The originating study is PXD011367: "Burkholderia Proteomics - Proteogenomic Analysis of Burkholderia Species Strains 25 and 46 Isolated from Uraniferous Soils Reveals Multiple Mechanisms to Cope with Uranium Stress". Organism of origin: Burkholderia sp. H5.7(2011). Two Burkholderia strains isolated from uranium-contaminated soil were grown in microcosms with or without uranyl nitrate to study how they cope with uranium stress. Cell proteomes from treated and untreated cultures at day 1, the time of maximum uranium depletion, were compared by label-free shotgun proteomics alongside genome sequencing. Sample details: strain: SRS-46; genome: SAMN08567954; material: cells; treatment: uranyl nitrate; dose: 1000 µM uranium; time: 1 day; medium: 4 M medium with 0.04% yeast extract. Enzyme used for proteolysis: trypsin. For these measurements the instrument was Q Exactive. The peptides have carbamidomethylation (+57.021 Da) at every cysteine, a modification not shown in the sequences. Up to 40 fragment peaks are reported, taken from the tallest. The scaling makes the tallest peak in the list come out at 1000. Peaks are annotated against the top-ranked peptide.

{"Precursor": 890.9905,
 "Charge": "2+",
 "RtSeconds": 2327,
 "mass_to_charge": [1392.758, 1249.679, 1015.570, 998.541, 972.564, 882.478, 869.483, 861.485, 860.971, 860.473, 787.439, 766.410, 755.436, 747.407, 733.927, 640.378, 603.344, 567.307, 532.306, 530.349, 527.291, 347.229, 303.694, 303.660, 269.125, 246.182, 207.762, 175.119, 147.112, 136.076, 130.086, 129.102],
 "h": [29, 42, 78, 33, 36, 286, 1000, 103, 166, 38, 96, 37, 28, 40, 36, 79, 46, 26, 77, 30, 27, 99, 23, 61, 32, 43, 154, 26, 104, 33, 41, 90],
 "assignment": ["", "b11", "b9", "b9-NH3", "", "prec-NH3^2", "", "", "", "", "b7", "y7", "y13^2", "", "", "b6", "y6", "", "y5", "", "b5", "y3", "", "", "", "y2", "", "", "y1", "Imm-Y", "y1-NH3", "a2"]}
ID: VGDRVLFGK(carb)YAGQTVK
Confidence in the match: 90%
PTMs: carbamylation on K9
Theoretical neutral mass: 1779.9632 Da
Precursor error: +1.8 ppm
Explained intensity: 41%
Bond coverage: 10 of 15
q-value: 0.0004
Order not shown by the fragments: V1-D3, R4-V5, G8-K9, G12-Q13